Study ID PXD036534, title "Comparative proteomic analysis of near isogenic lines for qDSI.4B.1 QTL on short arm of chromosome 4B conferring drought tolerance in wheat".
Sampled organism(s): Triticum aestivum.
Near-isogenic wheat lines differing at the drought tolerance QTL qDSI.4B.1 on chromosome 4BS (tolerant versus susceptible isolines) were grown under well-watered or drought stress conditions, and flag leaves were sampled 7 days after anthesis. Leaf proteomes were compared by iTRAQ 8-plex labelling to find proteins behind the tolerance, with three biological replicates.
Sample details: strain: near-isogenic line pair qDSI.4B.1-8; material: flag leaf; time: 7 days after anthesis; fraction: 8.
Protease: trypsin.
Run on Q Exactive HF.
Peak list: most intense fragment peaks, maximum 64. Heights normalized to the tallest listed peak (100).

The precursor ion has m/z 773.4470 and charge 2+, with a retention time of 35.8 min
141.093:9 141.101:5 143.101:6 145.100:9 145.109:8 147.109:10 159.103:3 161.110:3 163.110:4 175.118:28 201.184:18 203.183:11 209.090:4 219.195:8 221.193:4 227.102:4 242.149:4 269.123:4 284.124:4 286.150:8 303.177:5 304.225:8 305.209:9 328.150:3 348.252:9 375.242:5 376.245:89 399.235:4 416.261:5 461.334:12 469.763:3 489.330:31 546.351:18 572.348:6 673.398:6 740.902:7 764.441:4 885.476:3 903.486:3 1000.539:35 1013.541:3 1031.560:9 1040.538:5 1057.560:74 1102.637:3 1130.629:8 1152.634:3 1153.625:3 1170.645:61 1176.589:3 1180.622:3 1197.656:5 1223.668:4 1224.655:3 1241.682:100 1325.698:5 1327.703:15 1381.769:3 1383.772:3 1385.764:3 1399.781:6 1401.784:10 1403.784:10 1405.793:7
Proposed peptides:
- (+304.21)-ALGPETTGVIQR	0.99
Theoretical neutral mass: 1544.8829 Da
Explained intensity: 60%
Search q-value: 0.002
Measured neutral mass: 1544.879 Da
Cleavage: one end was not made by the enzyme
Peak annotations:
| m/z | ion |
|---|---|
| 175.118 | y1 +R |
| 303.177 | y2 +Q |
| 416.261 | y3 +I |
| 572.348 | y5 +GV |
| 673.398 | y6 +T |
| 903.486 | y8 +ET |
| 1000.539 | y9 +P |
| 1057.560 | y10 +G |
| 1170.645 | y11 +L |
| 376.245 | b1 +(+304.21)-A |
| 489.330 | b2 +L |
| 546.351 | b3 +G |
| 1031.560 | b8 |
| 1130.629 | b9 +V |
| 286.150 | y2-NH3 |
| 399.235 | y3-NH3 |
| 885.476 | y8-H2O |
| 1040.538 | y10-NH3 |
| 1152.634 | y11-H2O |
| 1153.625 | y11-NH3 |
| 1013.541 | b8-H2O |
| 348.252 | a1 |
| 461.334 | a2 |
| 1102.637 | a9 |
| 764.441 | precursor-H2O 2+ |
| 209.090 | internal-PE-H2O |
| 227.102 | internal-PE |
| 242.149 | internal-IQ |
| 284.124 | internal-GPE |
| 328.150 | internal-PET |
| 305.209 | intact tag |